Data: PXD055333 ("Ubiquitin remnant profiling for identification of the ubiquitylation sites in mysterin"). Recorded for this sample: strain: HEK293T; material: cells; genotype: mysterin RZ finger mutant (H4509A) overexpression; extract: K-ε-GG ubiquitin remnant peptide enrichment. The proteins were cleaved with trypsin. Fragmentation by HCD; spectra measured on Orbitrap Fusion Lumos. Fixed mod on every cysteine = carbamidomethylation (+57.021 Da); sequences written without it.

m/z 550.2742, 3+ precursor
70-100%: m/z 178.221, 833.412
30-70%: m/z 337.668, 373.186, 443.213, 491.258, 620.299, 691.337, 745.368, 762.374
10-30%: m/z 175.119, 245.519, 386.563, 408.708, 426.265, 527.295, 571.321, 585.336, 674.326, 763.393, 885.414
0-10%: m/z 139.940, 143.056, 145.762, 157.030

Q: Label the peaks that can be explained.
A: 175.119 [y1 +R], 491.258 [y4 +TSQ], 620.299 [y5 +E], 691.337 [y6 +A], 762.374 [y7 +A], 833.412 [y8 +A], 527.295 [b5], 674.326 [b6 +M[+15.9949]], 337.668 [b6^2], 745.368 [b7 +A], 373.186 [b7^2], 408.708 [b8^2 +A]

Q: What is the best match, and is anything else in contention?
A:
- AK[+114.0429]AAAM[+15.9949]AAAAAETSQR (99%)

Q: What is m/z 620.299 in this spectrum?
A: At m/z 620.299: y5, corresponding to the last 5 residues (ETSQR), charge 1+.

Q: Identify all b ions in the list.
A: b5, b6, b7 and b8.

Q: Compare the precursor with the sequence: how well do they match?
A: Using the theoretical m/z of 550.2739, one obtains an error of +0.5 ppm.